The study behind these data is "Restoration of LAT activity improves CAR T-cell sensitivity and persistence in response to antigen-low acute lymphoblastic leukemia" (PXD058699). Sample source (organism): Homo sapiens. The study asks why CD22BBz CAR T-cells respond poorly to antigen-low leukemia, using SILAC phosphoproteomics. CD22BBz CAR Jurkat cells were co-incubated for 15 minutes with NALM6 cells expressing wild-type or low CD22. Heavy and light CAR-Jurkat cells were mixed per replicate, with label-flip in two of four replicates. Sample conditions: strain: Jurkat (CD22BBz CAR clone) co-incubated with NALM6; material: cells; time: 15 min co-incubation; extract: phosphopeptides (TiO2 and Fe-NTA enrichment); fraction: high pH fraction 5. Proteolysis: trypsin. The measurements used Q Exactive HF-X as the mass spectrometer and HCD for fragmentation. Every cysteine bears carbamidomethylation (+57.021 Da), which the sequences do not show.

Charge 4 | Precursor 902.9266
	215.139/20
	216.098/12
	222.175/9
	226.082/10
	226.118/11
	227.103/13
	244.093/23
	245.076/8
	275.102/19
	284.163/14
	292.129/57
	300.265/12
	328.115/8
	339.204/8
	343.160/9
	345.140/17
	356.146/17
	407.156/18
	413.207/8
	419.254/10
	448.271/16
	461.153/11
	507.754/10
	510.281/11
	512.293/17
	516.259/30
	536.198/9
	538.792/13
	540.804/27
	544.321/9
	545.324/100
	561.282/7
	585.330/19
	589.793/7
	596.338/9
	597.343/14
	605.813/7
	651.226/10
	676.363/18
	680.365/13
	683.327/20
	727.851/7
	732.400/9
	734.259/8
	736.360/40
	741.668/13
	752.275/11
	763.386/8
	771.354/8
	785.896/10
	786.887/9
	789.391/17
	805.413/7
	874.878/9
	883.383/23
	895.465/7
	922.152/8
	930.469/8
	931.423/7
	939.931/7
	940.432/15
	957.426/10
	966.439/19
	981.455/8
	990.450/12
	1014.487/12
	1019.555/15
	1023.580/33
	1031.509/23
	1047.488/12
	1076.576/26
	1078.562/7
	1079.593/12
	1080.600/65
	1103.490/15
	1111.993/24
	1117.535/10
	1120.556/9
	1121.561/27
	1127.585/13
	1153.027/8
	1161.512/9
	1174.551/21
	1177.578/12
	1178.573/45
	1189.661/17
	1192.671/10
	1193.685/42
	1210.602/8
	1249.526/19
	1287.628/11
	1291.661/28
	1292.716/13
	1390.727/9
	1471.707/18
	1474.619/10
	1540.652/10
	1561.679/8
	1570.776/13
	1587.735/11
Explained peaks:
y5^3+	227.10
y9	1117.54
y10	1174.55
y11	1287.63
b2	292.13
b3	407.16
b4	536.20
b5	651.23
b6	752.28
b13	1540.65
b15^2+	883.38
b16^2+	939.93
b17^2+	990.45
b18^2+	1047.49
b19^2+	1111.99
b20^2+	1161.51
y6-H3PO4	680.37
y9-H3PO4	1019.56
y9-H3PO4^2+	510.28
y10-H3PO4	1076.58
y10-H3PO4^2+	538.79
y11-H3PO4	1189.66
b2-NH3	275.10
b6-H2O	734.26
b15-NH3^2+	874.88
b16-NH3^2+	931.42
b17-H2O^2+	981.46
b19-NH3^2+	1103.49
b20-NH3^2+	1153.03
internal-PQI	339.20
internal-NEV	343.16
internal-TNE	345.14
internal-DEDT	461.15
b16^2+ isotope	940.43
Top candidate: YQDEDTPPQEHISPQITNEVIGPELVHVS(+79.97)EK, almost certain
PTMs: phosphorylation on S29 | Share of listed intensity explained: 31% | Bonds covered: 15 of 30 | Protein match: Disks large homolog 1 (DLG1, Q12959) | Residues: 110-140 | Organism: Homo sapiens | Measured neutral mass: 3607.677 Da | Order taken from the database: Y1-Q2, P7-S13, P14-Q15, P23-V26, H27-K31